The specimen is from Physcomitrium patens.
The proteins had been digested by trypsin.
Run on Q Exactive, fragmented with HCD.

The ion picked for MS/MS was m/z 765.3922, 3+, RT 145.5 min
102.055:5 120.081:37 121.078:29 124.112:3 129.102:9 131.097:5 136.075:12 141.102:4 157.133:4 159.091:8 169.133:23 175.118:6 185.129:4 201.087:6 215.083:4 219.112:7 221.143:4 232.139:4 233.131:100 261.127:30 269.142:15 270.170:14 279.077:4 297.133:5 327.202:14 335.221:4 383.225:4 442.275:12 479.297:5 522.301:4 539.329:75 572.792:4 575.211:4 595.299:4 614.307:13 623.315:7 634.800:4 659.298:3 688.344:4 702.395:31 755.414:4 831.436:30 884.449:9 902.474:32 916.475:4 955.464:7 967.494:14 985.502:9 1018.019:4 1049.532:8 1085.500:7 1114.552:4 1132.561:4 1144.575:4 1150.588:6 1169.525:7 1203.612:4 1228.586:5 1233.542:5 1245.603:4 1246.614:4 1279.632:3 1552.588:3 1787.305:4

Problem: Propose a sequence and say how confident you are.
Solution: M[Oxidation]IPTKPMTVETFAEYPPLGR (fairly high)

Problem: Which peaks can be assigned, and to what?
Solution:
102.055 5 imm E
120.081 37 imm F
121.078 29 ?
124.112 3 ?
129.102 9 ?
131.097 5 ?
136.075 12 imm Y
141.102 4 ?
157.133 4 ?
159.091 8 ?
169.133 23 ?
175.118 6 y1
185.129 4 ?
201.087 6 internal-AE
215.083 4 ?
219.112 7 internal-FA
221.143 4 ?
232.139 4 y2
233.131 100 a2
261.127 30 b2
269.142 15 ?
270.170 14 y5(2+)
279.077 4 ?
297.133 5 ?
327.202 14 internal-PTK
335.221 4 ?
383.225 4 ?
442.275 12 y4
479.297 5 ?
522.301 4 y5-NH3
539.329 75 y5
572.792 4 b10(2+)
575.211 4 ?
595.299 4 ?
614.307 13 b11-H2O(2+)
623.315 7 b11(2+)
634.800 4 ?
659.298 3 ?
688.344 4 b12-NH3(2+)
702.395 31 y6
755.414 4 ?
831.436 30 y7
884.449 9 ?
902.474 32 y8
916.475 4 b8
955.464 7 ?
967.494 14 ?
985.502 9 ?
1018.019 4 ?
1049.532 8 y9
1085.500 7 ?
1114.552 4 ?
1132.561 4 ?
1144.575 4 b10
1150.588 6 y10
1169.525 7 ?
1203.612 4 ?
1228.586 5 b11-NH3
1233.542 5 ?
1245.603 4 ?
1246.614 4 ?
1279.632 3 y11
1552.588 3 ?
1787.305 4 ?

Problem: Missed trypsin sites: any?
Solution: Zero.

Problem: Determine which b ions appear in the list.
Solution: b2, b8, b10 and b11.